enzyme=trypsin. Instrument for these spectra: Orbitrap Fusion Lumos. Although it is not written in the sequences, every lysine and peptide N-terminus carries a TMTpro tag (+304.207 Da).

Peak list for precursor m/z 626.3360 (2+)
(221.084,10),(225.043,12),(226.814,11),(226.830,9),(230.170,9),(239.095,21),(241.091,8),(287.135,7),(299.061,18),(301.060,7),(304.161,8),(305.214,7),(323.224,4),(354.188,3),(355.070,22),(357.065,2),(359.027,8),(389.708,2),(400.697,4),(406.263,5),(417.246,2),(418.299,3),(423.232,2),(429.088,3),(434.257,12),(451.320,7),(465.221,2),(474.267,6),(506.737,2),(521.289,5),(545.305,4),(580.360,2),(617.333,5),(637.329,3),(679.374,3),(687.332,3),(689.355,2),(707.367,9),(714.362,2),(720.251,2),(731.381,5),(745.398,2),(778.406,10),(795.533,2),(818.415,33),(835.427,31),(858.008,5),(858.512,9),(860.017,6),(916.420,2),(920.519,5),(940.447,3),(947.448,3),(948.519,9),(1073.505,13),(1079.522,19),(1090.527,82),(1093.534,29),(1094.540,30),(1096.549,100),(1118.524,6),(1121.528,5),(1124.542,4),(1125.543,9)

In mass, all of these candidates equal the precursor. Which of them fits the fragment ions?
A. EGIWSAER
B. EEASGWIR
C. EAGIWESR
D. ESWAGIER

D = ESWAGIER. Count the b and y ions that match: 4 for A, 2 for B, 2 for C and 12 for D.

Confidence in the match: 0.99
Marked peaks: 304.16 = y(2), 417.25 = y(3), 474.27 = y(4), 545.31 = y(5), 731.38 = y(6), 818.42 = y(7), 434.26 = b(1), 521.29 = b(2), 707.37 = b(3), 778.41 = b(4), 835.43 = b(5), 948.52 = b(6), 287.14 = y(2)-NH3, 714.36 = y(6)-NH3, 689.36 = b(3)-H2O, 406.26 = a(1), 679.37 = a(3), 920.52 = a(6), 617.33 = p-H2O^2, 305.21 = intact tag